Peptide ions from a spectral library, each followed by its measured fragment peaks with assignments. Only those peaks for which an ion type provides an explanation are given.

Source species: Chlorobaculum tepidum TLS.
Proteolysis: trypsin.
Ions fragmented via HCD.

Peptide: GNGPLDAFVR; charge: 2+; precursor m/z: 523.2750
mz = 183.149, int = 124, assignment = PL-CO internal
mz = 211.083, int = 49, assignment = b3-H2O+
mz = 211.144, int = 40, assignment = PL internal
mz = 212.067, int = 36, assignment = b3-NH3+
mz = 229.093, int = 45, assignment = b3+
mz = 257.161, int = 37, assignment = y2-NH3+
mz = 274.188, int = 90, assignment = y2+
mz = 309.120, int = 70, assignment = b4-NH3+
mz = 326.172, int = 52, assignment = PLD internal
mz = 409.233, int = 312, assignment = y7++
mz = 421.256, int = 209, assignment = y3+
mz = 437.743, int = 49, assignment = y8++
mz = 492.293, int = 568, assignment = y4+
mz = 589.312, int = 66, assignment = y5-H2O+
mz = 607.320, int = 999, assignment = y5+
mz = 702.398, int = 45, assignment = y6-H2O+
mz = 720.404, int = 445, assignment = y6+
mz = 817.457, int = 264, assignment = y7+
mz = 874.478, int = 203, assignment = y8+
Certainty: very strong, 99%

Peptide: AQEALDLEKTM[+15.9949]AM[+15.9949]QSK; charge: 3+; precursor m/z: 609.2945
mz = 183.076, int = 765, assignment = b2-NH3+
mz = 200.103, int = 999, assignment = b2+
mz = 201.087, int = 192, assignment = EA internal
mz = 201.123, int = 128, assignment = LD-CO internal
mz = 229.118, int = 191, assignment = LD internal
mz = 234.145, int = 215, assignment = y2+
mz = 300.156, int = 266, assignment = ALD internal
mz = 312.119, int = 213, assignment = b3-NH3+
mz = 329.146, int = 267, assignment = b3+
mz = 429.198, int = 172, assignment = EALD internal
mz = 567.795, int = 109, assignment = y10-CH4SO++
mz = 580.277, int = 173, assignment = y5+
mz = 599.795, int = 198, assignment = y10++
mz = 625.309, int = 268, assignment = y11-CH4SO++
mz = 657.309, int = 299, assignment = y11++
mz = 663.313, int = 95, assignment = y6-CH4SO+
mz = 681.850, int = 153, assignment = y12-CH4SO++
mz = 713.850, int = 152, assignment = y12++
mz = 717.369, int = 289, assignment = y13-CH4SO++
mz = 749.368, int = 223, assignment = y13++
mz = 764.362, int = 402, assignment = y7-CH4SO+
mz = 781.891, int = 382, assignment = y14-CH4SO++
mz = 804.884, int = 102, assignment = y14-H2O++
mz = 805.388, int = 151, assignment = y14-H2O++ M+1
mz = 813.890, int = 342, assignment = y14++
mz = 828.360, int = 277, assignment = y7+
mz = 892.456, int = 208, assignment = y8-CH4SO+
mz = 956.455, int = 197, assignment = y8+
mz = 1021.499, int = 208, assignment = y9-CH4SO+
mz = 1085.498, int = 145, assignment = y9+
mz = 1134.581, int = 93, assignment = y10-CH4SO+
mz = 1249.609, int = 108, assignment = y11-CH4SO+
Certainty: very strong, 99%